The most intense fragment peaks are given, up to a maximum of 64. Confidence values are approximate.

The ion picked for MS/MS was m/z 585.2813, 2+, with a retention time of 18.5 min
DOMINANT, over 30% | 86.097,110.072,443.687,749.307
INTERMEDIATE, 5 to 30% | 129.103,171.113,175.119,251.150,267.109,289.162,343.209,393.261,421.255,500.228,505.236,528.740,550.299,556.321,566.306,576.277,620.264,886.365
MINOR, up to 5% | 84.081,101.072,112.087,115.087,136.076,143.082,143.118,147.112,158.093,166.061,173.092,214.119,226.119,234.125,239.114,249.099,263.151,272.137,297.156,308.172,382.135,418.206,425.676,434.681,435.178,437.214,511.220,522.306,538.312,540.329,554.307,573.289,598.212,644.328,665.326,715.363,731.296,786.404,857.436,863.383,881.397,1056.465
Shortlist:
1) LGIHEDSENR	confident, 99%
Elemental formula: C47H76N16O19; Precursor error: +0.7 ppm; Explained intensity: 80%; Source protein: Heat shock protein 90 (GL50803_0098054, A0A644F9H9); Location: 426-435; Organism: Giardia intestinalis; Order taken from the database: none
Peak annotations: 86.097 [imm(L/I)]; 110.072 [imm(H)]; 112.087 [imm(R-NH3)]; 143.118 [a2]; 158.093 [y1-NH3]; 171.113 [b2]; 175.119 [y1]; 239.114 [internal-HE-CO]; 249.099 [internal-HE-H2O]; 251.150 [internal-IH]; 267.109 [internal-HE]; 272.137 [y2-NH3]; 289.162 [y2]; 308.172 [internal-GIH]; 382.135 [internal-HED]; 393.261 [a4]; 418.206 [y3]; 421.255 [b4]; 434.681 [y7-H2O++]; 435.178 [y7-NH3++]; 437.214 [internal-GIHE]; 443.687 [y7++]; 500.228 [y8++]; 505.236 [y4]; 522.306 [a5]; 528.740 [y9++]; 550.299 [b5]; 576.277 [precursor-H2O++]; 620.264 [y5]; 665.326 [b6]; 731.296 [y6-H2O]; 749.307 [y6]; 863.383 [b8-H2O]; 881.397 [b8]; 886.365 [y7]; 1056.465 [y9]

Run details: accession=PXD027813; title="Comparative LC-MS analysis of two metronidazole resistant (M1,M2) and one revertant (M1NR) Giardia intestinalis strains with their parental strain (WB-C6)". This sample is of Giardia lamblia ATCC 50803 origin. Recorded for this sample: material: trophozoite cells; medium: TYI-S-33; strain: WB-C6; genotype: parental, metronidazole sensitive. The protease here was trypsin. Instrument: Q Exactive Plus, HCD.